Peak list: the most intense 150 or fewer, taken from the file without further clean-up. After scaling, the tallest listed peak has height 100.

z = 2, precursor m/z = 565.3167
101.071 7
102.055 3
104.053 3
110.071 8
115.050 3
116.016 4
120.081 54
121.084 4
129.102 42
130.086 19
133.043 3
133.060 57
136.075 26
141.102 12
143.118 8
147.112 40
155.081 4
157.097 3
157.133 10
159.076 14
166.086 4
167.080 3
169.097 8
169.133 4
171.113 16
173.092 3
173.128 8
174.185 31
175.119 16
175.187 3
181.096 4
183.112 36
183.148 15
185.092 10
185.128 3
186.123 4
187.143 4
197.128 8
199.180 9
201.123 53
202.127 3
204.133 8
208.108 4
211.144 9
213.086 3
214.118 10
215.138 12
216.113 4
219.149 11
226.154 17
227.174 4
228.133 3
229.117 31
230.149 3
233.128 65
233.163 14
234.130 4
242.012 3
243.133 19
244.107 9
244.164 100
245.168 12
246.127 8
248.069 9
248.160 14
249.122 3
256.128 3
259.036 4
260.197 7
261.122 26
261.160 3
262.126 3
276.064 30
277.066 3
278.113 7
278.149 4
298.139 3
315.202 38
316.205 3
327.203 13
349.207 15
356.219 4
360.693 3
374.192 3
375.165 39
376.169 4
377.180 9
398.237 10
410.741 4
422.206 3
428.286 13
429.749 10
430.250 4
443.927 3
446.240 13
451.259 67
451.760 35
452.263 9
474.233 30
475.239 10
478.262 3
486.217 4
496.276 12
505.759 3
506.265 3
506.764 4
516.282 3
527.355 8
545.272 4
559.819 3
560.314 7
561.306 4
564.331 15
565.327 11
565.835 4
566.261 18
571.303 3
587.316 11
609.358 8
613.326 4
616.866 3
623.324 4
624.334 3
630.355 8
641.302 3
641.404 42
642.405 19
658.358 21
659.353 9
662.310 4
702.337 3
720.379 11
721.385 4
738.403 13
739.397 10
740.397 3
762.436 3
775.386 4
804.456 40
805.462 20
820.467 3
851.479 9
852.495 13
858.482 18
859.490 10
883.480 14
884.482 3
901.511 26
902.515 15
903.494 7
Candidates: {"LDPYNVLAPK": "99%"}
PTMs: none; Precursor mass error: +0.8 ppm; Matched intensity: 41%; Bond coverage: 7 of 9; Protein: Cytochrome c oxidase subunit 5B, mitochondrial (COX5B, P10606); Protein positions: 59-68; Neutral mass: 1128.619 Da
Ion assignments:
147.112 y1
244.164 y2
315.202 y3
428.286 y4
527.355 y5
804.456 y7
901.511 y8
451.259 y8++
229.117 b2
702.337 b6
129.102 y1-H2O
130.086 y1-NH3
226.154 y2-H2O
201.123 a2
327.203 int(NVL)
375.165 int(PYN)
377.180 int(YNV)
398.237 int(NVLA)
474.233 int(PYNV)
587.316 int(PYNVL)
658.358 int(PYNVLA)
136.075 immonium Y
202.127 a2 isotope
245.168 y2 isotope
316.205 y3 isotope
376.169 int(PYN) isotope
451.760 y8++ isotope
452.263 y8++ 2nd isotope
475.239 int(PYNV) isotope
805.462 y7 isotope
902.515 y8 isotope
Further peaks fit a co-eluting peptide: DC[Carbamidomethyl]IELFTTK/2 at m/z 563.77, with y2 248.160, b2 276.064, y3 349.207, y4 496.276, y5 609.358, y6 738.403, y7 851.479

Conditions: The sample analysed here came from Homo sapiens. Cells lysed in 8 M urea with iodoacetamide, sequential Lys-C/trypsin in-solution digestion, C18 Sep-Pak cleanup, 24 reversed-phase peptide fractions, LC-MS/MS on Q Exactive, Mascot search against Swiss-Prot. Sample conditions: run type: fraction series; strain: HCCLM3; material: cells; health: hepatocellular carcinoma; method: Q Exactive, data-dependent LC-MS/MS. These are HCD spectra.